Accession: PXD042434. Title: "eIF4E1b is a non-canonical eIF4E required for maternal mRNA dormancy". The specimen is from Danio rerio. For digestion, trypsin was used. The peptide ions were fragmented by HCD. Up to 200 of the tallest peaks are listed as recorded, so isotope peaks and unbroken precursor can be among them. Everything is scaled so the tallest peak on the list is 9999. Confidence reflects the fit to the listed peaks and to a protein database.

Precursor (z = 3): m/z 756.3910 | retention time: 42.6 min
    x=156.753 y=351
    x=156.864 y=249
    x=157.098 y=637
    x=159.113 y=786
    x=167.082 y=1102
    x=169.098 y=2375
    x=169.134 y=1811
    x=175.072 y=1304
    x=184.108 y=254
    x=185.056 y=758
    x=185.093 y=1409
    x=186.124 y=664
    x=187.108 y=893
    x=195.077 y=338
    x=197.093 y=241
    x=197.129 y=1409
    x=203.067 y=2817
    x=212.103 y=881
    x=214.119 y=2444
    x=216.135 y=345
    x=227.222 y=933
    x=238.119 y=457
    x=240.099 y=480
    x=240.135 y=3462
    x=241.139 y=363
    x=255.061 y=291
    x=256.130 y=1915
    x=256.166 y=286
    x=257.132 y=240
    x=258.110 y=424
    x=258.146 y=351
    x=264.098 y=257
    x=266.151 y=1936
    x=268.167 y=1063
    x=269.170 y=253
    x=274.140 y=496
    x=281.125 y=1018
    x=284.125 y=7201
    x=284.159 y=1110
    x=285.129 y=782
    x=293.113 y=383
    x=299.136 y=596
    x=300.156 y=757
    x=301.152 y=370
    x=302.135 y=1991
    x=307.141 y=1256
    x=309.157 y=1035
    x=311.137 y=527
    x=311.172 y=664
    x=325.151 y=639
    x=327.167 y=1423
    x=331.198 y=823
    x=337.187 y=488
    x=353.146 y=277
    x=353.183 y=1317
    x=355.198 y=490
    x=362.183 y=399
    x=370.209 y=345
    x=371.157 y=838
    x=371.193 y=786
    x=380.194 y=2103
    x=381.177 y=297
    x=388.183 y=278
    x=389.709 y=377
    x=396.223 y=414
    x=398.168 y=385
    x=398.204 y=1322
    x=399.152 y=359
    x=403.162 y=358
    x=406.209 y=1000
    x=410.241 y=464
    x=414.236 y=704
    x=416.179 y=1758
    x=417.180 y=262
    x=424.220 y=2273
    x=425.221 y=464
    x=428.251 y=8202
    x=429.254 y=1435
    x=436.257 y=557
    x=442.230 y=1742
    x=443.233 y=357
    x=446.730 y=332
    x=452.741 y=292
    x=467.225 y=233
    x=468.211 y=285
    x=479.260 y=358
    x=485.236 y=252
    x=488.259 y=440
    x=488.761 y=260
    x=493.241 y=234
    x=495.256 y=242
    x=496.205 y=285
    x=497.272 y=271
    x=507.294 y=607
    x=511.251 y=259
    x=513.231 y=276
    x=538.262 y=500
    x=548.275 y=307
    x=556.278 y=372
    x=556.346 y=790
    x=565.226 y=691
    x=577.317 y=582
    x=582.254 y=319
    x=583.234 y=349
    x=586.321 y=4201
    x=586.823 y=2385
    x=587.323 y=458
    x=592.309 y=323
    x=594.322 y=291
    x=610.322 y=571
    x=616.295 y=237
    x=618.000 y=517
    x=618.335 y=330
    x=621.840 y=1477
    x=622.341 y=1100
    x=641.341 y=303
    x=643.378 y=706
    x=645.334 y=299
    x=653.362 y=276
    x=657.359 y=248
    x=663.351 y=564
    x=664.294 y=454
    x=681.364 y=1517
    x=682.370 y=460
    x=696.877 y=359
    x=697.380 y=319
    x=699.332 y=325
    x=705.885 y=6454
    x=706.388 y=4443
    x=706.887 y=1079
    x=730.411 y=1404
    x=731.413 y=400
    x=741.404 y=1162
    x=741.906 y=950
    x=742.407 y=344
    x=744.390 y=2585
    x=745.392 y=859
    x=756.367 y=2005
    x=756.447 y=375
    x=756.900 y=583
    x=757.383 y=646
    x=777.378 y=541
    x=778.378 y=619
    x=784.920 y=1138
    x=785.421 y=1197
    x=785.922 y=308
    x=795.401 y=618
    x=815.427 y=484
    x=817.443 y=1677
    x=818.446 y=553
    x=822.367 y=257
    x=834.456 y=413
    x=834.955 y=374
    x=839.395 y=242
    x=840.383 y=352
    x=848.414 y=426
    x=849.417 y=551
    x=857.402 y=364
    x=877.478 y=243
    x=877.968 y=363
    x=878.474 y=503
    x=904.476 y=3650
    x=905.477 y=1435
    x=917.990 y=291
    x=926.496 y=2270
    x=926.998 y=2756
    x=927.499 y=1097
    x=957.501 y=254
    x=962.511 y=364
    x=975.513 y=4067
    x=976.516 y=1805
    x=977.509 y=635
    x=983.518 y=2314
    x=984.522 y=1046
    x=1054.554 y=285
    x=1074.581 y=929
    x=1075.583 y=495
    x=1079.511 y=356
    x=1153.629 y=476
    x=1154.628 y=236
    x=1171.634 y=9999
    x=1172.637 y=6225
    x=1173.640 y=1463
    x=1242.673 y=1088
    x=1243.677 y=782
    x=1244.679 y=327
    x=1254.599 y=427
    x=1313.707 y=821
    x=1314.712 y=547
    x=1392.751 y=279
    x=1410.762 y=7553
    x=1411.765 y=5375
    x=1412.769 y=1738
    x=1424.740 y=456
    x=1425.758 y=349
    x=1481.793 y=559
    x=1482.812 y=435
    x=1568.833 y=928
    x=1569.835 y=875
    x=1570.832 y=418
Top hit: DSVNPSVSAPAAPVASSSSKPPSK - confident
Modifications: none
Molecular formula: C96H159N27O36
Error: +3.1 ppm
Bonds covered: 20 of 23
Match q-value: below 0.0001
Protein: Sorting nexin-1 (snx1a, B3DKJ3)
Protein's organism: Danio rerio
Precursor neutral mass: 2266.151 Da
Labelled peaks: y3-H2O(2+) at 157.098; internal-SV-CO at 159.113; internal-PS-H2O at 167.082; internal-AP at 169.098; internal-PV-CO at 169.134; a2 at 175.072; internal-NP-CO at 184.108; b2-H2O at 185.056; internal-PS at 185.093; internal-VN-CO at 186.124; internal-SV at 187.108; internal-PV at 197.129; b2 at 203.067; internal-NP at 212.103; internal-VN at 214.119; y2-H2O at 216.135; internal-SAP-H2O at 238.119; internal-APA at 240.135; internal-APA 13C at 241.139; internal-SAP at 256.130; internal-SAP 13C at 257.132; internal-VSA at 258.146; internal-PSV-H2O at 266.151; internal-APV at 268.167; internal-APV 13C at 269.170; a3 at 274.140; internal-NPS-H2O at 281.125; b3-H2O at 284.125; internal-PSV at 284.159; b3-H2O 13C at 285.129; internal-NPS at 299.136; internal-SVN at 301.152; b3 at 302.135; internal-VNP at 311.172; internal-SAPA at 327.167; y3 at 331.198; internal-PAAP at 337.187; internal-VSAP at 355.198; internal-PSVS at 371.193; a4 at 388.183; b4-H2O at 398.168; internal-SVNP at 398.204; b4-NH3 at 399.152; y4-H2O at 410.241; b4 at 416.179; b4 13C at 417.180; y4 at 428.251; y4 13C at 429.254; internal-PAAPV at 436.257; internal-PSVSA at 442.230; internal-PSVSA 13C at 443.233; y9(2+) at 452.741; a5 at 485.236; y10(2+) at 488.259; y10(2+) 13C at 488.761; b5-NH3 at 496.205; internal-PAAPVA at 507.294; b5 at 513.231; y5 at 556.346; y12-H2O(2+) at 577.317; b6-H2O at 582.254; b6-NH3 at 583.234; y12(2+) at 586.321; y12(2+) 13C at 586.823; y12(2+) 13C2 at 587.323; y13(2+) at 621.840; y13(2+) 13C at 622.341; y6 at 643.378; y14(2+) at 657.359; y15-H2O(2+) at 696.877; y15-H2O(2+) 13C at 697.380; b7 at 699.332; y15(2+) at 705.885; y15(2+) 13C at 706.388; y15(2+) 13C2 at 706.887; y7 at 730.411; y7 13C at 731.413; y16(2+) at 741.404; y16(2+) 13C at 741.906; y16(2+) 13C2 at 742.407; y17(2+) at 784.920; y17(2+) 13C at 785.421; y17(2+) 13C2 at 785.922; y8 at 817.443; y8 13C at 818.446; y18(2+) at 834.456; y18(2+) 13C at 834.955; b9-H2O at 839.395; b9-NH3 at 840.383; b9 at 857.402; y19(2+) at 877.968; y19(2+) 13C at 878.474; y9 at 904.476; y9 13C at 905.477; y20-NH3(2+) at 917.990; y20(2+) at 926.496; y20(2+) 13C at 926.998; y20(2+) 13C2 at 927.499; y10-H2O at 957.501; y10 at 975.513; y10 13C at 976.516; y21(2+) at 983.518; y11 at 1074.581; y11 13C at 1075.583; b12-NH3 at 1079.511; y12-H2O at 1153.629; y12-H2O 13C at 1154.628; y12 at 1171.634; y12 13C at 1172.637; y12 13C2 at 1173.640; y13 at 1242.673; y13 13C at 1243.677; y13 13C2 at 1244.679; y14 at 1313.707; y14 13C at 1314.712; y15-H2O at 1392.751; y15 at 1410.762; y15 13C at 1411.765; y15 13C2 at 1412.769; y16 at 1481.793; y17 at 1568.833; y17 13C at 1569.835; y17 13C2 at 1570.832